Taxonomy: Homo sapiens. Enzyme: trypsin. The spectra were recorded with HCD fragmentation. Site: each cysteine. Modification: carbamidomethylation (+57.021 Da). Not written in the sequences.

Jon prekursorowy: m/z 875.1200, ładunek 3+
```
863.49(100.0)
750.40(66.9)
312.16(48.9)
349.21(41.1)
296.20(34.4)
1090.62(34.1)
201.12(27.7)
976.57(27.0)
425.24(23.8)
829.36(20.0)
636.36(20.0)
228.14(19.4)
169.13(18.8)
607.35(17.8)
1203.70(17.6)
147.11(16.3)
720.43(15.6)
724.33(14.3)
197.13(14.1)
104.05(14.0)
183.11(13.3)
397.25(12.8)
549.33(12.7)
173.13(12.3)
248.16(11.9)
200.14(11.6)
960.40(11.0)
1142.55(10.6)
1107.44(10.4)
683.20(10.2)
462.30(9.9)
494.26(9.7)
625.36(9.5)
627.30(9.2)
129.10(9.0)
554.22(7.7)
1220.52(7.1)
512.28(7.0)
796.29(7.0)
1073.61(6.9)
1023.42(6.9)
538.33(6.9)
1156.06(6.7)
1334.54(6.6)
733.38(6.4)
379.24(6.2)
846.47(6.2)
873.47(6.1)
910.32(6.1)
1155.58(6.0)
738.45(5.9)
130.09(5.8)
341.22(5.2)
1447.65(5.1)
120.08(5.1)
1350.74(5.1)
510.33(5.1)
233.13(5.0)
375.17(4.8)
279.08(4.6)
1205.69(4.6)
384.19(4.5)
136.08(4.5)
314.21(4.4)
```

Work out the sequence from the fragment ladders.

Since the precursor at m/z 875.1200 has charge 3+, its neutral mass is 2622.338 Da.

Stepping through the y ions from the C-terminus, beginning from water plus a proton (19.018):
y1 147.11: +128.09 = K
y2 248.16: +101.05 = T
y3 349.21: +101.05 = T
y4 462.30: +113.09 = L/I
y5 549.33: +87.03 = S
y6 636.36: +87.03 = S
y7 750.40: +114.04 = N
y8 863.49: +113.09 = L/I
y9 976.57: +113.08 = L/I
y10 1090.62: +114.05 = N
y11 1203.70: +113.08 = L/I
y12 1350.74: +147.04 = M(+15.99)
From the last y ion up to MH+: 1272.61 = residues left unassigned

b ladder, starting at 1.007 for a proton, read from the N-terminus:
b2 201.12: +200.11 = maybe L/I + S, or T + V; order not shown
b3 314.21: +113.09 = L/I
b5 510.33: +196.12 = maybe P + V; order not shown
b6 625.36: +115.03 = D
b7 738.45: +113.09 = L/I
b 1142.55: +404.10 = residues left unassigned

From b 1142.55, y 1350.74 and the neutral mass: 131.06 = M

Together the steps give <200.11>L<196.12>DL<404.10>MM[+15.9949]LNLLNSSLTTK, with each open stretch written as its mass. Mass does not tell L from I, so L stands for either.

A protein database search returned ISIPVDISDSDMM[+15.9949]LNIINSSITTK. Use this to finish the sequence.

- IS: calculated 200.116, observed 200.11
- PV: calculated 196.121, observed 196.12
- SDSD: calculated 404.118, observed 404.10
Whole peptide: calculated 2622.313 Da, measured 2622.338.

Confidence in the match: 85%
Other possibilities: ISIPVDISDSDM[+15.9949]MLNIINSSITTK, probability 15%
Peak identities for the first candidate: {"y1": 147.11, "y2": 248.16, "y3": 349.21, "y4": 462.30, "y5": 549.33, "y6": 636.36, "y7": 750.40, "y8": 863.49, "y9": 976.57, "y10": 1090.62, "y11": 1203.70, "y12": 1350.74, "y21^2": 1155.58, "b2": 201.12, "b3": 314.21, "b5": 510.33, "b6": 625.36, "b7": 738.45, "b11": 1142.55, "y1-H2O": 129.10, "y1-NH3": 130.09, "y7-NH3": 733.38, "y8-NH3": 846.47, "y10-NH3": 1073.61, "b2-H2O": 183.11, "b3-H2O": 296.20, "b6-H2O": 607.35, "b7-H2O": 720.43, "a2": 173.13, "int PV-CO": 169.13, "int PV": 197.13, "int LN-CO": 200.14, "int LN": 228.14, "int MM[+15.9949]": 279.08, "int PVD": 312.16, "int LNI": 341.22, "int M[+15.9949]LN": 375.17, "int SIPV": 397.25, "int IPVD": 425.24, "int PVDIS": 512.28, "int PVDISD": 627.30, "imm. M": 104.05}